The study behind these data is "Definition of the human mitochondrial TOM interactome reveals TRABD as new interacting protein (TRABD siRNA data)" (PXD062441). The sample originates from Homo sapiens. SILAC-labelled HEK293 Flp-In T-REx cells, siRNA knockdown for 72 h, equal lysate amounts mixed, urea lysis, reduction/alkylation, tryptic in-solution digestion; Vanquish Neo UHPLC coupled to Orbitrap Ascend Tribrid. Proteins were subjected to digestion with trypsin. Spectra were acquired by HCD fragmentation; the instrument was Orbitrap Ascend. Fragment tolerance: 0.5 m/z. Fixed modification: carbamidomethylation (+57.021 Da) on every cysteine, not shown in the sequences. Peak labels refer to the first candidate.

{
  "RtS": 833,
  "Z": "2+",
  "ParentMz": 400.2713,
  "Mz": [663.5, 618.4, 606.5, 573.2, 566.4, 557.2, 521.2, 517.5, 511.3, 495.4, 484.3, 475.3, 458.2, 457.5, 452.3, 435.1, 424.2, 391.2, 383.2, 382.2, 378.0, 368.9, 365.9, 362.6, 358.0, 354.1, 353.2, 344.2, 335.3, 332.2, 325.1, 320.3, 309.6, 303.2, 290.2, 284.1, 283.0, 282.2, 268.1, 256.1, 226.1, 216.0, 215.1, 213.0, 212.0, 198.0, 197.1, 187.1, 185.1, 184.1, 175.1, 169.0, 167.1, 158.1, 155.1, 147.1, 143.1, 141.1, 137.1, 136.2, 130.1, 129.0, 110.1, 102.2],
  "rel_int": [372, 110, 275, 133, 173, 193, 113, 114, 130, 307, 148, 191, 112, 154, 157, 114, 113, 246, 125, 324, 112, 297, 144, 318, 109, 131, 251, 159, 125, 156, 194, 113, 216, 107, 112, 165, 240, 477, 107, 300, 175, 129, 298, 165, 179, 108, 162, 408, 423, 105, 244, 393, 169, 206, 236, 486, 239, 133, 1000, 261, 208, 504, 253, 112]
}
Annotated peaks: y1+ +K[+8.0142] (155.1), y2+ +A (226.1), y3+ +V (325.1), y4+ +V (424.2), y5+ +A (495.4), y7+ +AP (663.5), b5+ (475.3), y1-H2O+ (137.1), p-H2O++ (391.2)
Possible identities:
* K[+8.0142]APAVVAK[+8.0142], probability 0.75
* other, probability 0.25